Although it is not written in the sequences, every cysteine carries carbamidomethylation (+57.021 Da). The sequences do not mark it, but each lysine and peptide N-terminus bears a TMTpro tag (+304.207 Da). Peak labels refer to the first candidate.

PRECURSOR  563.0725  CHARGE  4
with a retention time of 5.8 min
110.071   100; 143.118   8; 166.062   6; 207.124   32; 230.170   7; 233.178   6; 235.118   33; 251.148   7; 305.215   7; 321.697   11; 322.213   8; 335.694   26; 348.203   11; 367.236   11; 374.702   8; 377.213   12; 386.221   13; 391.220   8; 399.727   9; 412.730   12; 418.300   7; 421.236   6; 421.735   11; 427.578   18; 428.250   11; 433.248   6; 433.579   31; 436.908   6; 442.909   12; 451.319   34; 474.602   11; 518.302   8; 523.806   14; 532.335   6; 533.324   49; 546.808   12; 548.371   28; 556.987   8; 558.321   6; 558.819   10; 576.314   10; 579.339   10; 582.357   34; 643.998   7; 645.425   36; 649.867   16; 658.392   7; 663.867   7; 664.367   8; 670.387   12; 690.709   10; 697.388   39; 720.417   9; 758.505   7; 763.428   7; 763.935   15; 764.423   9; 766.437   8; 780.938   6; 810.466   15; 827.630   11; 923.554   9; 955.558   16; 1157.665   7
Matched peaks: 451.319 y1, 582.357 y2, 697.388 y3, 810.466 y4, 923.554 y5, 1157.665 y7, 579.339 y7^2, 418.300 b1, 533.324 b2, 670.387 b3, 335.694 b3^2, 386.221 b4^2, 421.735 b5^2, 955.558 b6, 546.808 b7^2, 663.867 b9^2, 442.909 b9^3, 720.417 b10^2, 518.302 b11^3, 377.213 b4-H2O^2, 412.730 b5-H2O^2, 558.819 parent-NH3^4, 207.124 HP-CO internal, 235.118 HP internal, 251.148 IH internal, 348.203 IHP internal, 576.314 PHLLD internal, 110.071 immonium H, 305.215 tag ion, 664.367 b9^2 isotope
Candidate: IDHTAIHPHLLDMK (0.99)
Mods: only the fixed ones
Theoretical neutral mass: 2248.2647 Da
Explained intensity: 61%
Bonds covered: 12 of 13
Protein: DENN domain-containing protein 5A (DENND5A, Q6IQ26)
Position in protein: 646-659
Order not shown by the fragments: P8-H9

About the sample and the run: Organism of origin: Homo sapiens. Post-mortem spinal cord tissue from C9orf72 ALS patients treated with the antisense oligonucleotide BIIB078, untreated C9orf72 ALS cases and controls was profiled by global proteomics to assess target engagement and proteome changes. Samples were TMT-multiplexed in two batches, each fractionated offline by high-pH reversed-phase chromatography. The sample: run type: fraction series; material: spinal cord tissue; extract: high-pH reversed-phase peptide fraction; fraction: 06. Proteins were proteolysed with trypsin. Setup: Orbitrap Astral, HCD.